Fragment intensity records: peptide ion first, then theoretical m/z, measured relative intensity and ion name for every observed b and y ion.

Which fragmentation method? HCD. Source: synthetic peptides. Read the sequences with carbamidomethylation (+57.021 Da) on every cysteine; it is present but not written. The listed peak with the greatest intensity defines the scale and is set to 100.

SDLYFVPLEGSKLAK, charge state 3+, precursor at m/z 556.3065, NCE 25
147.113 2 y1
203.066 26 b2
316.150 29 b3
471.785 95 y9^2+
479.214 7 b4
521.319 34 y10^2+
594.853 82 y11^2+
603.382 6 y6
626.282 4 b5
676.385 100 y12^2+
725.350 4 b6
732.425 9 y7
732.927 61 y13^2+
790.440 11 y14^2+
845.509 4 y8
942.562 73 y9
1041.630 6 y10
1188.699 3 y11

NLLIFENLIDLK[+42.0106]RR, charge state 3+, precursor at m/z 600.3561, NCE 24
228.134 15 b2
341.218 15 b3
454.302 2 b4
535.327 2 y8^2+
599.849 5 y9^2+
614.410 2 y4
673.383 43 y10^2+
729.925 74 y11^2+
730.413 32 b6
786.467 100 y12^2+
843.009 2 y13^2+

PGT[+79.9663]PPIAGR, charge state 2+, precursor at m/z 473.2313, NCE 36
155.081 13 b2
175.119 8 y1
232.140 3 y2
257.161 13 y5^2+
303.178 9 y3
305.687 31 y6^2+
336.096 19 b3
416.262 19 y4
513.314 100 y5
610.367 72 y6

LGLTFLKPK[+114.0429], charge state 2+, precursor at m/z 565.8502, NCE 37
171.113 8 b2
261.156 7 y1
284.197 3 b3
358.208 100 y2
385.245 2 b4
486.303 22 y3
532.313 2 b5
599.388 11 y4
746.456 9 y5
847.504 8 y6
1017.609 2 y8